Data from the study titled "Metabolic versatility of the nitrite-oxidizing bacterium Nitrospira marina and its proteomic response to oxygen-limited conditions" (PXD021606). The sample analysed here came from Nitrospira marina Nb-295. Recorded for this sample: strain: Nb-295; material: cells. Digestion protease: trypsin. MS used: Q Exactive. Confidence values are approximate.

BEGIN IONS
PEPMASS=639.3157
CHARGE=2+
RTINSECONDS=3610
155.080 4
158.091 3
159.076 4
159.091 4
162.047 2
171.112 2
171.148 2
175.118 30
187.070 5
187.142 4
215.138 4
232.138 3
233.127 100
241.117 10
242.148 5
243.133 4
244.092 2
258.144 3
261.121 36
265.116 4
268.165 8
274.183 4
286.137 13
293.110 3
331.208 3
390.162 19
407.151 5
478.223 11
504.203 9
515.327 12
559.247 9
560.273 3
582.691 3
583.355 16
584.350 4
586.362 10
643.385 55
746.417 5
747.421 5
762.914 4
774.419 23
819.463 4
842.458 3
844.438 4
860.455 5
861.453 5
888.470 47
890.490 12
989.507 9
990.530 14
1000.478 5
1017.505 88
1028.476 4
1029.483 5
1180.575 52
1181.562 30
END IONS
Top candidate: PYENMGAQLVR
Confidence: 99%
Modified residues: none
Molecular formula: C55H88N16O17S
Calculated monoisotopic mass: 1276.6234 Da
Intensity explained: 69%
Backbone bonds with an ion: 9 of 10
Precursor neutral mass: 1276.617 Da
Stretches of unproven order: Q8-L9
Peaks accounted for: 233.127 a2 | 1017.505 y9 | 643.385 y6 | 1180.575 y10 | 888.470 y8 | 261.121 b2 | 175.118 y1 | 774.419 y7 | 390.162 b3 | 515.327 y4 | 586.362 y5 | 504.203 b4 | 407.151 internal YEN | 1000.478 y9-NH3 | 242.148 internal QL | 265.116 internal YE-CO | 274.183 y2 | 293.110 internal YE | 158.091 y1-NH3 | 244.092 internal EN